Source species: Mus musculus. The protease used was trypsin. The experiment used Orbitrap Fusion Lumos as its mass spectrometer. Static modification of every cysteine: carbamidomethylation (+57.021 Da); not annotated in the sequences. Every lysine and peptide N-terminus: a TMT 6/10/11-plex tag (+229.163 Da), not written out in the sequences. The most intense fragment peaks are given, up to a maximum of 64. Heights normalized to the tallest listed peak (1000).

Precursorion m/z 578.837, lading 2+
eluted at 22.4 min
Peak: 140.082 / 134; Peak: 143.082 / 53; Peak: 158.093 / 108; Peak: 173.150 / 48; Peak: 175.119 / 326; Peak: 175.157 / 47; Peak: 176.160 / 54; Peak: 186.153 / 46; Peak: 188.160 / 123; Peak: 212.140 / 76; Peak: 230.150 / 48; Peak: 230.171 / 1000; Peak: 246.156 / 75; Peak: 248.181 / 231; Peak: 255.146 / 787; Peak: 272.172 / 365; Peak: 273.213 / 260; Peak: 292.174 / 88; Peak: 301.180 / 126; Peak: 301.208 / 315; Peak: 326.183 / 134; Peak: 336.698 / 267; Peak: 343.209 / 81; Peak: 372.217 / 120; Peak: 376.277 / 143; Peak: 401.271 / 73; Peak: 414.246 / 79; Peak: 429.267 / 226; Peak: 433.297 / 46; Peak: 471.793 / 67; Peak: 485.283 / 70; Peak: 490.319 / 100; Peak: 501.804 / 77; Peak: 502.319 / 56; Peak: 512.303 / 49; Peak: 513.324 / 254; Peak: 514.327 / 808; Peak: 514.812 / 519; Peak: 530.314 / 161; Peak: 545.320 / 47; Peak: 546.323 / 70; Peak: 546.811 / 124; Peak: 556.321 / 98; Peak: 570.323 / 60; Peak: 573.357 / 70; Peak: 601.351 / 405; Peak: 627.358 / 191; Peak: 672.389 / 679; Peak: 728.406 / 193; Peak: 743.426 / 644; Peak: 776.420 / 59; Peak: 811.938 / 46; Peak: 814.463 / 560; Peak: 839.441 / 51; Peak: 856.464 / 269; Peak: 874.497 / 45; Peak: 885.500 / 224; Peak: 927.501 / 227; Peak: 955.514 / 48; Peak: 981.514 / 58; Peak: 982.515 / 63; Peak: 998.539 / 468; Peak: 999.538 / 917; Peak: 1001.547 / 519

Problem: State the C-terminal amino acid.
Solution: The residue is arginine (R).

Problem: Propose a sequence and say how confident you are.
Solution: AQTAAAAAPR
P(correct): 99%
Lower-ranked matches: none found

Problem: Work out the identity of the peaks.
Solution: y1 at 175.119, y2 at 272.172, y3 at 343.209, y4 at 414.246, y5 at 485.283, y6 at 556.321, y7 at 627.358, y8 at 728.406, y9 at 856.464, b1 at 301.208, b2 at 429.267, b3 at 530.314, b4 at 601.351, b5 at 672.389, b6 at 743.426, b7 at 814.463, b8 at 885.500, y1-NH3 at 158.093, y2-NH3 at 255.146, y3-NH3 at 326.183, y9-NH3 at 839.441, b3-H2O at 512.303, a1 at 273.213, a2 at 401.271, a3 at 502.319, a4 at 573.357, parent-NH3²⁺ at 570.323, int. AA at 143.082, cleaved tag at 230.171

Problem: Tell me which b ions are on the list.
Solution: b1, b2, b3, b4, b5, b6, b7 and b8.